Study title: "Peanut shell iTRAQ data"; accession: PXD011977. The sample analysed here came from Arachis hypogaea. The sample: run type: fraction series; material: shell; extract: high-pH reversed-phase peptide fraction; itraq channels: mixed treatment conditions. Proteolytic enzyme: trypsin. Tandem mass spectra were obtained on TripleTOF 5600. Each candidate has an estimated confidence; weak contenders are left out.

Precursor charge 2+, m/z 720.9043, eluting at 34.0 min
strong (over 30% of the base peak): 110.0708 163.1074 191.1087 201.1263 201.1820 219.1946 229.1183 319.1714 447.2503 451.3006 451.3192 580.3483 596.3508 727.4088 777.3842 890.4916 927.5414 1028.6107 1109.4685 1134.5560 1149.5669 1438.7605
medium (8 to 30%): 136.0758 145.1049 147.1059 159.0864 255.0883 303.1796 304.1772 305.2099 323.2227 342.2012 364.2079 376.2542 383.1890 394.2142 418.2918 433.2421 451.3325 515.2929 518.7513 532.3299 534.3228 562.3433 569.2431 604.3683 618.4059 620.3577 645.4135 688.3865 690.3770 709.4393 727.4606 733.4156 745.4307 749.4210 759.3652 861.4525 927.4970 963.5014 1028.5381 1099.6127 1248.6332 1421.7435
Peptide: LDLATSLFEK[iTRAQ8plex] - likely
Peaks accounted for: a2 (201.1263); b2 (229.1183); cleaved tag (305.2099); b3 (342.2012); y1 (451.3192); y2-H2O (562.3433); y5 (927.5414); y6 (1028.6107); y7 (1099.6127)